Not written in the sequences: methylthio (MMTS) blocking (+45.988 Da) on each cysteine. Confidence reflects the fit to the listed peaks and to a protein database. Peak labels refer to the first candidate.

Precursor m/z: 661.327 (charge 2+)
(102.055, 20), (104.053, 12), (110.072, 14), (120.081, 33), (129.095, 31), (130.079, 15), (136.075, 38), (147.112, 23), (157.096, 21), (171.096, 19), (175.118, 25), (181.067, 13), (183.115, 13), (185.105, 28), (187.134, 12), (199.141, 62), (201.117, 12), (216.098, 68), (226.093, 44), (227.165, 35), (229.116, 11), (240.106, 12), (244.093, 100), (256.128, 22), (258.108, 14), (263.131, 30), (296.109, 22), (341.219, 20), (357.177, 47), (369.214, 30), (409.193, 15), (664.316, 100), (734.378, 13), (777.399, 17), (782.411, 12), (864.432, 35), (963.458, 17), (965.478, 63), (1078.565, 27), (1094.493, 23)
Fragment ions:
| m/z | ion |
|---|---|
| 147.112 | y1 +K |
| 296.109 | y2 +C |
| 409.193 | y3 +I |
| 664.316 | y6 +PSA |
| 777.399 | y7 +L |
| 864.432 | y8 +S |
| 965.478 | y9 +T |
| 1078.565 | y10 +L |
| 244.093 | b2 +NE |
| 357.177 | b3 +L |
| 216.098 | a2 |
| 256.128 | int(PSA) |
| 369.214 | int(LPSA) |
| 102.055 | imm. E |
Peptide: NELTSLPSAICK - confident
Modifications: only the fixed ones | Monoisotopic mass: 1320.6418 Da | Precursor neutral mass: 1320.639 Da

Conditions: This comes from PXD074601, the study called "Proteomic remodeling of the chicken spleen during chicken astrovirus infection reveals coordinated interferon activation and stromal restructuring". Sample from Gallus gallus. Recorded for this sample: strain: specific-pathogen-free White Leghorn; material: spleen; time: 4 days post-infection. enzyme=trypsin. Tandem mass spectra were obtained on Q Exactive.